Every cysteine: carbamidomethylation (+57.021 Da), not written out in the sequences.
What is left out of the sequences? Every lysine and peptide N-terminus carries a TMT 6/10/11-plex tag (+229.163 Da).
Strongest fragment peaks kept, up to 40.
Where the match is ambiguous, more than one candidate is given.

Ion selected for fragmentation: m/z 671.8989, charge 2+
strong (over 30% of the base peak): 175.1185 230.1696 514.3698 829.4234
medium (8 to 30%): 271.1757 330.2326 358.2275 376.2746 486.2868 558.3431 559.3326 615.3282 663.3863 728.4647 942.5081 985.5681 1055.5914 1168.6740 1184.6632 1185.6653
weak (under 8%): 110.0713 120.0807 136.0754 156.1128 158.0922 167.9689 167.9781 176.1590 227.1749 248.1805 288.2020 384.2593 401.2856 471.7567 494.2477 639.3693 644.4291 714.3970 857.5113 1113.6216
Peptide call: QQEVDLLIR (near certain, 99%)
Theoretical neutral mass: 1341.7819 Da; Mass error: +1.0 ppm; Explained intensity: 79%; Backbone bonds with an ion: 8 of 8; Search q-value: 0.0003; Protein: Dihydroorotase (pyrC, A0ABX6NHQ6); Position in protein: 13-21; Measured neutral mass: 1341.783 Da; Order taken from the database: none
Fragment assignments: y1 at 175.1185, y2 at 288.2020, y3 at 401.2856, y4 at 514.3698, y6 at 728.4647, y7 at 857.5113, y8 at 985.5681, b1 at 358.2275, b2 at 486.2868, b3 at 615.3282, b4 at 714.3970, b5 at 829.4234, b6 at 942.5081, b7 at 1055.5914, b8 at 1168.6740, y1-NH3 at 158.0922, y2-NH3 at 271.1757, y3-NH3 at 384.2593, a1 at 330.2326, prec-NH3++ at 663.3863, int. LL at 227.1749, cleaved tag at 230.1696

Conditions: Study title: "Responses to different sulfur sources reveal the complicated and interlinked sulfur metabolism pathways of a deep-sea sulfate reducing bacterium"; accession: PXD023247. Taxon: Oceanidesulfovibrio marinus. The sample: run type: fraction series; strain: CS1; material: cells. Cleavage enzyme: trypsin. Run on Q Exactive Plus, fragmented with HCD.